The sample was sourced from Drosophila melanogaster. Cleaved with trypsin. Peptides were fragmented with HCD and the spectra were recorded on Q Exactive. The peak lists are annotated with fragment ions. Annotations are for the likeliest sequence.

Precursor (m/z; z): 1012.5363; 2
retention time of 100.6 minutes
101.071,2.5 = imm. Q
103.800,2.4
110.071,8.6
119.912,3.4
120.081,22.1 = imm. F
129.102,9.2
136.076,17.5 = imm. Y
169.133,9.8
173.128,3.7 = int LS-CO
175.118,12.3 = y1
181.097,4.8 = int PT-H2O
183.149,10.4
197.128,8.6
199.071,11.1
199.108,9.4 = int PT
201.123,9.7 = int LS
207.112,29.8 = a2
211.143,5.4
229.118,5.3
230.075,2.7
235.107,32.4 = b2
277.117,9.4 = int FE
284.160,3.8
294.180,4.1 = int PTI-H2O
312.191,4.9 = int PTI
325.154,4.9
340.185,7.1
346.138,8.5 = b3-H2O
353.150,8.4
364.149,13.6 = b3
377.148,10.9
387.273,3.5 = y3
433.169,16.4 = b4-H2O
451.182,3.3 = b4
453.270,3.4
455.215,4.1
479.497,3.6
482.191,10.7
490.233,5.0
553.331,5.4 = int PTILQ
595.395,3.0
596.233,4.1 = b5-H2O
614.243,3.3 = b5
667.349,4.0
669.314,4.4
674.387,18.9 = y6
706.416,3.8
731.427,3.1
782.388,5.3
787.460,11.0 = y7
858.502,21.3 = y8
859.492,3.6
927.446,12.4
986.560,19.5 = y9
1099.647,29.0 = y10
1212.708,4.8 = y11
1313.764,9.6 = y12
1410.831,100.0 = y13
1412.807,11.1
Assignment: SFESYPTILQALSEAIVR, probability 0.99
Modifications: none | Theoretical neutral mass: 2023.0626 Da | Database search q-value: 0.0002 | Neutral mass: 2023.058 Da | Residues the ladder does not order: S1-F2, S13-A15, I16-V17